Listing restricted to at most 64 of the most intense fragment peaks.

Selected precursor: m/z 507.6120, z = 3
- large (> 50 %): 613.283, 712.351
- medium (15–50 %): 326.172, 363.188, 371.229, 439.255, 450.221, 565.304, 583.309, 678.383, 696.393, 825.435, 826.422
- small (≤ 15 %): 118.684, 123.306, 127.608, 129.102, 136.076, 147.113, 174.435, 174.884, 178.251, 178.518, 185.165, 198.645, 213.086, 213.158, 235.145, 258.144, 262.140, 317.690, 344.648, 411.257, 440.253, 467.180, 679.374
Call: EKPDLIIVYSTDK [99%]
Molecular formula: C69H113N15O23
Precursor mass error: +0.5 ppm
Matched intensity: 82%
Bond coverage: 9 of 12
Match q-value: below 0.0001
Precursor neutral mass: 1519.814 Da
Interpreted peaks:
129.102	y1-18
136.076	Y immonium
147.113	y1
185.165	internal-IV-28
213.086	internal-PD
213.158	internal-IV
258.144	b2
262.140	y2
326.172	internal-PDL
363.188	y3
439.255	internal-PDLI
450.221	y4
467.180	internal-YSTD
565.304	b5-18
583.309	b5
613.283	y5
678.383	b6-18
696.393	b6
712.351	y6
825.435	y7

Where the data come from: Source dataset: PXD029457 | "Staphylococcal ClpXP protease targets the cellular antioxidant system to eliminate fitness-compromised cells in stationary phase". The origin of the sample is Staphylococcus aureus. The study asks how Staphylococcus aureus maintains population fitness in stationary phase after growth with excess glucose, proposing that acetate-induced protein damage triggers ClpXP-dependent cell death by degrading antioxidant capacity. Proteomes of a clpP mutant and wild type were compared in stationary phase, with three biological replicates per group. Digestion of the proteins employed trypsin. MS instrument: Orbitrap Fusion Lumos.